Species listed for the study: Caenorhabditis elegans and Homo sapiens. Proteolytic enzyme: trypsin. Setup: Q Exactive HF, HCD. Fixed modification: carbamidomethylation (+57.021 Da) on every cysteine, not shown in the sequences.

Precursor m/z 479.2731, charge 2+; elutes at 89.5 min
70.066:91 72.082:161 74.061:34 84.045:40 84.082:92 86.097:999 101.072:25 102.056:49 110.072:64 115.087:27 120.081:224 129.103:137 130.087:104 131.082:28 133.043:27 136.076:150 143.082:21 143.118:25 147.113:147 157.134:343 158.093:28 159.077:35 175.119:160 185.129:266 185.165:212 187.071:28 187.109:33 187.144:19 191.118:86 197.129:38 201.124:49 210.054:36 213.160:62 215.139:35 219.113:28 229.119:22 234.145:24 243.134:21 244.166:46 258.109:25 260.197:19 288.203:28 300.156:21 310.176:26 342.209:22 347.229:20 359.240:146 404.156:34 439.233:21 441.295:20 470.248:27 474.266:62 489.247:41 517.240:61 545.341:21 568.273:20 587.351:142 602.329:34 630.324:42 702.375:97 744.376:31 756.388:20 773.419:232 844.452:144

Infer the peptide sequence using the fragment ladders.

Since the precursor at m/z 479.2731 has charge 2+, its neutral mass is 956.532 Da.

y ladder as read from the C-terminus, with water plus a proton (19.018) as the base:
y1 175.119: +156.101 = R
y2 288.203: +113.084 = L/I
y3 359.240: +71.037 = A
y4 474.266: +115.026 = D
y5 587.351: +113.085 = L/I
y6 702.375: +115.024 = D
y7 773.419: +71.044 = A
y8 844.452: +71.033 = A
Beyond the last y ion, up to the whole peptide (MH+): 113.09 = L/I

The peptide matched here is LAADLDALR; its mass is calculated as 956.529 Da. The steps do not tell L from I, so the letters chosen there are not shown by the ladders.

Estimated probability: 99%
Labelled peaks: L/I immonium (86.097), a2 (157.134), b2 (185.129), y7 (773.419), y1 (175.119), y3 (359.240), y8 (844.452), y5 (587.351), y6 (702.375), y4 (474.266), DL-CO internal (201.124), AD-CO internal (159.077), y2 (288.203), AD internal (187.071), y1-NH3 (158.093), AA-CO internal (115.087), AAD internal (258.109), y3-NH3 (342.209), DL internal (229.119), AA internal (143.082), ADL internal (300.156), y7-NH3 (756.388)